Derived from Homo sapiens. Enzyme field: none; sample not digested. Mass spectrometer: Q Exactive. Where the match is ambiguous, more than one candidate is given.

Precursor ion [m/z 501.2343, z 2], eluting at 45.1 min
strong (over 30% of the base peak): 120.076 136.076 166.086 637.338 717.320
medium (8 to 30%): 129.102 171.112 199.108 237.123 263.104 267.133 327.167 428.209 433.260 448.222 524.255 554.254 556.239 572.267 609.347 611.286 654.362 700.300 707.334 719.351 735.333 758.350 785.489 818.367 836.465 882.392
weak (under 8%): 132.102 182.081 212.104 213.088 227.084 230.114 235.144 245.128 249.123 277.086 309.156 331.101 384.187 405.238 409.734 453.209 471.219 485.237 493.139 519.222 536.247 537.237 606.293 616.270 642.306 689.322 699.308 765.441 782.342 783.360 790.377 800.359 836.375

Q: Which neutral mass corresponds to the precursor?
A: The value is 1000.454 Da, the product of (m/z − 1.00728) and 2.

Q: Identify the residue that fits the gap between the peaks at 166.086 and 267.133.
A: Gap of 101.047 observed, consistent with residue mass 101.048 for threonine (T).

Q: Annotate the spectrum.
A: y1 at 166.086 | immonium Y at 136.076 | b7-H2O at 717.320 | y2 at 267.133 | b6-H2O at 554.254 | b6 at 572.267 | y8-H2O at 882.392 | b7 at 735.333 | b4 at 428.209 | a2 at 171.112 | a7 at 707.334 | b2 at 199.108 | int PTQ at 327.167 | b8-H2O at 818.367 | y5-H2O at 556.239 | int PTQG at 384.187 | b5 at 485.237 | int PTQ-H2O at 309.156 | y2-H2O at 249.123 | int TQ at 230.114 | b8 at 836.375 | int TQ-H2O at 212.104 | int PTQGS at 471.219

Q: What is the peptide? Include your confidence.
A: TPTQGSYTF
Reliability: high, 98%
Could also be: none close